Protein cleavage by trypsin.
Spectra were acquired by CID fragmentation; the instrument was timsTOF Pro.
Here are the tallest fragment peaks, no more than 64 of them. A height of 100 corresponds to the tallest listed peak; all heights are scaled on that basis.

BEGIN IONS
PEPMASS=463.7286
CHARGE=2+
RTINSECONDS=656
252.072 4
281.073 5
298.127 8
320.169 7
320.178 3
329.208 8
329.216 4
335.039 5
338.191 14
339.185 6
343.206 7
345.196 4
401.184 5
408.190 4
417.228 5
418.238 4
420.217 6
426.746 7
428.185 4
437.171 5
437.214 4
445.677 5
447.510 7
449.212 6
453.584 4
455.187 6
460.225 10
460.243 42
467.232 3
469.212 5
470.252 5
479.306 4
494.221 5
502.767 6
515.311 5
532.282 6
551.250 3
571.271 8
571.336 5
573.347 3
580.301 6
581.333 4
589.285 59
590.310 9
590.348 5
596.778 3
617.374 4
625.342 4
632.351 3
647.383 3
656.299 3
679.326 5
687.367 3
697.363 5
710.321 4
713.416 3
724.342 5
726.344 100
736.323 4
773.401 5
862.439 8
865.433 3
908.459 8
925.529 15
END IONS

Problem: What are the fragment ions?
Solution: [(320.169, "b3-H2O"), (338.191, "b3"), (420.217, "y7²⁺"), (449.212, "b4-H2O"), (460.243, "y4"), (467.232, "b4"), (571.271, "y5-H2O"), (589.285, "y5"), (726.344, "y6")]

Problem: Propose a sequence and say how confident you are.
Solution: SLHEMGPR
Match confidence: confident
Other contenders: nothing close

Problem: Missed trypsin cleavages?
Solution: No, none.